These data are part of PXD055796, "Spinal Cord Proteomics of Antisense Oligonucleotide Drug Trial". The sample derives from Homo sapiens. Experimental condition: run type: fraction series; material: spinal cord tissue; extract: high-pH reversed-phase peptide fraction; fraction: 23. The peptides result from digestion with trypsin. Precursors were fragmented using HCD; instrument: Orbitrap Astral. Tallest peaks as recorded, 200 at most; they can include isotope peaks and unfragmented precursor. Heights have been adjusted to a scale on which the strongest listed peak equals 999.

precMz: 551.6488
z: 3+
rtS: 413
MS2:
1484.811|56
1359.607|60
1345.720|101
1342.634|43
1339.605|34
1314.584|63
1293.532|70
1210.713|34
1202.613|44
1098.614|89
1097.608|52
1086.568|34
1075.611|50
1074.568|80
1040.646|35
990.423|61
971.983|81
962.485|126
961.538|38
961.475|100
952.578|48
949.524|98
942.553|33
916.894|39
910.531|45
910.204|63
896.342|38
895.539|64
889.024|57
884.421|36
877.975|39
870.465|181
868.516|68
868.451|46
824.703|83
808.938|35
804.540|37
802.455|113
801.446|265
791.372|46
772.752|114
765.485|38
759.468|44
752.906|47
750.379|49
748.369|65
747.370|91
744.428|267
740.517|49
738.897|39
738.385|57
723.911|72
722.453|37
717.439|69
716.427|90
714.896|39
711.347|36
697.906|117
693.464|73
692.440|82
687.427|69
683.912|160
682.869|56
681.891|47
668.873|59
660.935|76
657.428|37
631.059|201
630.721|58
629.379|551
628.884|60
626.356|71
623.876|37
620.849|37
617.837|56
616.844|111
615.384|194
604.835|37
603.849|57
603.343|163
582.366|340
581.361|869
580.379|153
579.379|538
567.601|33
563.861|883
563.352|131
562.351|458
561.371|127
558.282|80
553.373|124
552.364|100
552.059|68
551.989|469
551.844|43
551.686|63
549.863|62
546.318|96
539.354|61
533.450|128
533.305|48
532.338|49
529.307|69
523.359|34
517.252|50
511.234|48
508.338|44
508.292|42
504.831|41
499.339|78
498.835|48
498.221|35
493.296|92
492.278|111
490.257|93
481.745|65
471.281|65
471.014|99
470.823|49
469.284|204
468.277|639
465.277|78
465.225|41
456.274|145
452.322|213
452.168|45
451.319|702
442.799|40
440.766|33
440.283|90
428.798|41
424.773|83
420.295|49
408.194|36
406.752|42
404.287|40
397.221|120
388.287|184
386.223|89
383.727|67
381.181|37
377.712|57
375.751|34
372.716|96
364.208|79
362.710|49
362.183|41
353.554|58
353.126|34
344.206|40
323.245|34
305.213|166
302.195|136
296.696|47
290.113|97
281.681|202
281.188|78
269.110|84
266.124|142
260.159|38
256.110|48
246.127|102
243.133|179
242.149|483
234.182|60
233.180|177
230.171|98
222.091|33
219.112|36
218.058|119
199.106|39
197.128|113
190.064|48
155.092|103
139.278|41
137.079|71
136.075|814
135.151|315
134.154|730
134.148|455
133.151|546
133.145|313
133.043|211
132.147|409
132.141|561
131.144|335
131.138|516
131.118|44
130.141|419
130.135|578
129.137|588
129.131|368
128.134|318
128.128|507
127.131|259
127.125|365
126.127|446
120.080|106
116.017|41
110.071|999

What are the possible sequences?
(tmtpro)-YIYGC(cam)LQK(tmtpro) (very high, 99%)

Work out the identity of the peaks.
451.319 = y1, 579.379 = y2, 468.277 = b1, 581.361 = b2, 744.428 = b3, 801.446 = b4, 961.475 = b5, 1074.568 = b6, 1202.613 = b7, 561.371 = y2-H2O, 562.351 = y2-NH3, 281.681 = y2-NH3++, 440.283 = a1, 716.427 = a3, 133.043 = Imm-C(cam), 136.075 = Imm-Y, 305.213 = cleaved tag, 126.127 = reporter ion, 127.125 = reporter ion, 127.131 = reporter ion, 128.128 = reporter ion, 128.134 = reporter ion, 129.131 = reporter ion, 129.137 = reporter ion, 130.135 = reporter ion, 130.141 = reporter ion, 131.138 = reporter ion, 131.144 = reporter ion, 132.141 = reporter ion, 132.147 = reporter ion, 133.145 = reporter ion, 133.151 = reporter ion, 134.148 = reporter ion, 134.154 = reporter ion, 135.151 = reporter ion, 137.079 = Imm-Y iso1, 452.322 = y1 iso1, 469.284 = b1 iso1, 563.352 = y2-NH3 iso1, 580.379 = y2 iso1, 582.366 = b2 iso1, 802.455 = b4 iso1

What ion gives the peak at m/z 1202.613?
m/z 1202.613: b7, the first 7 residues (YIYGCLQ), charge 1+.

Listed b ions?
b1, b2, b3, b4, b5, b6 and b7.

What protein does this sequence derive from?
Ras GTPase-activating protein 1 (RASA1, P20936), residues 872 to 879.

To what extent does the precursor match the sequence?
Theory gives m/z 551.6490; the error is then -0.4 ppm.